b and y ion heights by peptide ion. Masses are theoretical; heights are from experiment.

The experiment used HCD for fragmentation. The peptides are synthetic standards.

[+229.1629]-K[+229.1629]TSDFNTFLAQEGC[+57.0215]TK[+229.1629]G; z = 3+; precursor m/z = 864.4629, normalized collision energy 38
[
Masse 294.218 Int. 20 <b1(2+)>
Masse 344.742 Int. 30 <b2(2+)>
Masse 388.258 Int. 30 <b3(2+)>
Masse 433.297 Int. 250 <y2>
Masse 445.771 Int. 779 <b4(2+)>
Masse 519.305 Int. 130 <b5(2+)>
Masse 534.345 Int. 250 <y3>
Masse 576.327 Int. 889 <b6(2+)>
Masse 587.428 Int. 110 <b1>
Masse 626.851 Int. 999 <b7(2+)>
Masse 688.476 Int. 20 <b2>
Masse 694.376 Int. 130 <y4>
Masse 700.385 Int. 460 <b8(2+)>
Masse 751.397 Int. 519 <y5>
Masse 756.927 Int. 220 <b9(2+)>
Masse 792.445 Int. 70 <b10(2+)>
Masse 856.475 Int. 20 <b11(2+)>
Masse 880.440 Int. 290 <y6>
Masse 890.535 Int. 180 <b4>
Masse 1008.498 Int. 150 <y7>
Masse 1037.603 Int. 30 <b5>
Masse 1079.535 Int. 250 <y8>
Masse 1151.646 Int. 90 <b6>
Masse 1192.619 Int. 80 <y9>
Masse 1339.688 Int. 20 <y10>
Masse 1399.762 Int. 40 <b8>
]

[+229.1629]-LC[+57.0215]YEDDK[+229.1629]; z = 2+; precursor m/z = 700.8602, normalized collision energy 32
[
Masse 343.254 Int. 549 <b1>
Masse 376.276 Int. 999 <y1>
Masse 491.303 Int. 629 <y2>
Masse 503.285 Int. 260 <b2>
Masse 606.330 Int. 220 <y3>
Masse 666.348 Int. 120 <b3>
Masse 735.372 Int. 170 <y4>
Masse 795.391 Int. 160 <b4>
Masse 898.436 Int. 220 <y5>
Masse 910.418 Int. 629 <b5>
Masse 1025.445 Int. 759 <b6>
Masse 1058.466 Int. 539 <y6>
]

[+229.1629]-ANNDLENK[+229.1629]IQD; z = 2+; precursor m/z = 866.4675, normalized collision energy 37
[
Masse 301.207 Int. 320 <b1>
Masse 415.250 Int. 140 <b2>
Masse 529.293 Int. 140 <b3>
Masse 644.320 Int. 999 <b4>
Masse 679.377 Int. 430 <b8(2+)>
Masse 732.445 Int. 140 <y4>
Masse 735.919 Int. 240 <b9(2+)>
Masse 757.404 Int. 250 <b5>
Masse 799.949 Int. 150 <b10(2+)>
Masse 846.488 Int. 290 <y5>
Masse 886.447 Int. 420 <b6>
Masse 975.531 Int. 80 <y6>
Masse 1000.490 Int. 390 <b7>
Masse 1088.615 Int. 220 <y7>
Masse 1203.642 Int. 200 <y8>
Masse 1317.685 Int. 110 <y9>
Masse 1431.728 Int. 120 <y10>
]

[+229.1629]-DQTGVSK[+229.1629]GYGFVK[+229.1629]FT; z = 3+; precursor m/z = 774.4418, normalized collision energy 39
[
Masse 267.134 Int. 10 <y2>
Masse 345.197 Int. 999 <b1>
Masse 473.256 Int. 330 <b2>
Masse 574.303 Int. 140 <b3>
Masse 587.845 Int. 110 <b7(2+)>
Masse 616.356 Int. 110 <b8(2+)>
Masse 624.392 Int. 220 <y3>
Masse 631.325 Int. 270 <b4>
Masse 697.888 Int. 80 <b9(2+)>
Masse 723.460 Int. 110 <y4>
Masse 726.398 Int. 170 <b10(2+)>
Masse 730.393 Int. 190 <b5>
Masse 752.950 Int. 20 <y9(2+)>
Masse 796.466 Int. 50 <y10(2+)>
Masse 799.933 Int. 160 <b11(2+)>
Masse 817.425 Int. 90 <b6>
Masse 846.000 Int. 10 <y11(2+)>
Masse 849.467 Int. 80 <b12(2+)>
Masse 870.529 Int. 40 <y5>
Masse 874.511 Int. 40 <y12(2+)>
Masse 925.035 Int. 30 <y13(2+)>
Masse 927.550 Int. 110 <y6>
Masse 989.064 Int. 40 <y14(2+)>
Masse 1090.613 Int. 40 <y7>
Masse 1147.635 Int. 90 <y8>
Masse 1174.683 Int. 10 <b7>
Masse 1231.705 Int. 10 <b8>
Masse 1591.925 Int. 10 <y10>
]

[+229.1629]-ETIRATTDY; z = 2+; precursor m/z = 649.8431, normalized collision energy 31
[
Masse 182.081 Int. 40 <y1>
Masse 297.108 Int. 40 <y2>
Masse 359.213 Int. 50 <b1>
Masse 365.226 Int. 60 <b4(2+)>
Masse 398.156 Int. 10 <y3>
Masse 400.745 Int. 10 <b5(2+)>
Masse 451.269 Int. 20 <b6(2+)>
Masse 460.260 Int. 40 <b2>
Masse 501.793 Int. 30 <b7(2+)>
Masse 559.306 Int. 999 <b8(2+)>
Masse 573.345 Int. 40 <b3>
Masse 726.342 Int. 10 <y6>
Masse 839.426 Int. 20 <y7>
Masse 940.473 Int. 60 <y8>
]

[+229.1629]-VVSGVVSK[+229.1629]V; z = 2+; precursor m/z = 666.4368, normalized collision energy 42
[
Masse 329.239 Int. 999 <b1>
Masse 428.307 Int. 410 <b2>
Masse 475.344 Int. 180 <y2>
Masse 515.339 Int. 180 <b3>
Masse 562.376 Int. 450 <y3>
Masse 572.361 Int. 360 <b4>
Masse 607.897 Int. 60 <b8(2+)>
Masse 661.445 Int. 260 <y4>
Masse 671.429 Int. 420 <b5>
Masse 760.513 Int. 50 <y5>
Masse 770.497 Int. 210 <b6>
Masse 817.534 Int. 120 <y6>
Masse 857.529 Int. 80 <b7>
Masse 904.567 Int. 250 <y7>
Masse 1003.635 Int. 190 <y8>
]

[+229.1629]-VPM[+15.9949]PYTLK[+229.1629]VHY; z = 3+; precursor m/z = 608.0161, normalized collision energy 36
[
Masse 182.081 Int. 20 <y1>
Masse 319.140 Int. 559 <y2>
Masse 329.239 Int. 999 <b1>
Masse 388.237 Int. 30 <y4(2+)>
Masse 418.208 Int. 100 <y3>
Masse 426.291 Int. 50 <b2>
Masse 444.779 Int. 30 <y5(2+)>
Masse 495.303 Int. 40 <y6(2+)>
Masse 573.327 Int. 899 <b3>
Masse 625.361 Int. 130 <y8(2+)>
Masse 702.920 Int. 290 <b8(2+)>
Masse 747.405 Int. 50 <y10(2+)>
Masse 752.454 Int. 170 <b9(2+)>
Masse 775.466 Int. 250 <y4>
Masse 888.550 Int. 200 <y5>
Masse 934.491 Int. 50 <b6>
Masse 989.598 Int. 310 <y6>
Masse 1047.575 Int. 20 <b7>
Masse 1152.661 Int. 50 <y7>
Masse 1249.714 Int. 110 <y8>
]

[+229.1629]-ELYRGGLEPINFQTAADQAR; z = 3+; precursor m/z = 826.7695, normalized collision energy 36
[
Masse 175.119 Int. 529 <y1>
Masse 246.156 Int. 70 <y2>
Masse 359.213 Int. 160 <b1>
Masse 374.215 Int. 999 <y3>
Masse 396.234 Int. 100 <b4(2+)>
Masse 472.297 Int. 110 <b2>
Masse 489.242 Int. 70 <y4>
Masse 509.798 Int. 130 <b7(2+)>
Masse 574.319 Int. 949 <b8(2+)>
Masse 622.845 Int. 370 <b9(2+)>
Masse 631.316 Int. 290 <y6>
Masse 635.360 Int. 80 <b3>
Masse 679.388 Int. 300 <b10(2+)>
Masse 732.363 Int. 470 <y7>
Masse 736.409 Int. 869 <b11(2+)>
Masse 809.943 Int. 240 <b12(2+)>
Masse 860.422 Int. 360 <y8>
Masse 873.972 Int. 330 <b13(2+)>
Masse 924.496 Int. 130 <b14(2+)>
Masse 960.015 Int. 110 <b15(2+)>
Masse 995.533 Int. 100 <b16(2+)>
Masse 1007.490 Int. 310 <y9>
Masse 1053.047 Int. 270 <b17(2+)>
Masse 1060.548 Int. 120 <y19(2+)>
Masse 1121.533 Int. 430 <y10>
Masse 1147.631 Int. 380 <b8>
Masse 1152.595 Int. 180 <b19(2+)>
Masse 1331.670 Int. 440 <y12>
Masse 1357.768 Int. 80 <b10>
]